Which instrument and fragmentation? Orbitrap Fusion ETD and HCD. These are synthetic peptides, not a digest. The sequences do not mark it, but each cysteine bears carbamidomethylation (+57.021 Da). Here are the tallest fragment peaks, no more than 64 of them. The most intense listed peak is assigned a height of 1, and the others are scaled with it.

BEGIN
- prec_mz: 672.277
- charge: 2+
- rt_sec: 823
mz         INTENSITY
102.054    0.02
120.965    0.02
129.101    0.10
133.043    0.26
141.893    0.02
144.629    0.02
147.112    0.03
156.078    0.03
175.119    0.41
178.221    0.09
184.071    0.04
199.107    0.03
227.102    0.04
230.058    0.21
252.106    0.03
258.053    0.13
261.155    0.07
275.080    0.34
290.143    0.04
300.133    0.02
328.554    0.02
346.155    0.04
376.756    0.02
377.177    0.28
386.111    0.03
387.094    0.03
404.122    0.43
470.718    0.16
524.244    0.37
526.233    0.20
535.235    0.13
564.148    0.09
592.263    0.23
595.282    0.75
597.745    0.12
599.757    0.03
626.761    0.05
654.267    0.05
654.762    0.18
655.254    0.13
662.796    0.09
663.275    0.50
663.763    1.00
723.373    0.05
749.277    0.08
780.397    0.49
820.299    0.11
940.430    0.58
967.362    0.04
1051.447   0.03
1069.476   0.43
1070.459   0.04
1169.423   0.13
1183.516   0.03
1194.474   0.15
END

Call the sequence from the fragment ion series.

For the precursor at m/z 672.277 in charge state 2+, the neutral mass is 1342.539 Da.

y ladder (C-terminus first), start = water + proton (19.018):
y1 175.119: +156.101 = R
y2 290.143: +115.024 = D
y3 377.177: +87.034 = S
y4 524.244: +147.067 = F
y5 595.282: +71.038 = A
y6 723.373: +128.091 = K
y7 780.397: +57.024 = G
y8 940.430: +160.033 = C(+57.02)
y9 1069.476: +129.046 = E
y10 1183.516: +114.040 = N
The last y ion falls 160.03 short of MH+, which corresponds to C(+57.02)

The b series is read from the N-terminus and starts from a proton (1.007):
b2 275.080: +274.073 = maybe C(+57.02) + N; order not shown
b3 404.122: +129.042 = E
b4 564.148: +160.026 = C(+57.02)
b6 749.277: +185.129 = maybe G + K; order not shown
b7 820.299: +71.022 = A
b8 967.362: +147.063 = F
b10 1169.423: +202.061 = maybe A + M, or D + S; order not shown
The whole peptide (MH+ - H2O) lies 156.11 above the last b ion, matching R

Assigned peptide CNECGKAFSDR, theoretical mass 1342.539 Da.

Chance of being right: 99%
Peak identities:
  175.119 y1
  290.143 y2
  377.177 y3
  524.244 y4
  595.282 y5
  723.373 y6
  780.397 y7
  940.430 y8
  470.718 y8^2+
  1069.476 y9
  535.235 y9^2+
  1183.516 y10
  592.263 y10^2+
  275.080 b2
  404.122 b3
  564.148 b4
  749.277 b6
  820.299 b7
  967.362 b8
  1169.423 b10
  1051.447 y9-H2O
  526.233 y9-H2O^2+
  258.053 b2-NH3
  386.111 b3-H2O
  387.094 b3-NH3
  133.043 a1
  663.275 p-H2O^2+
  663.763 p-NH3^2+
  346.155 internal CGK
  102.054 imm E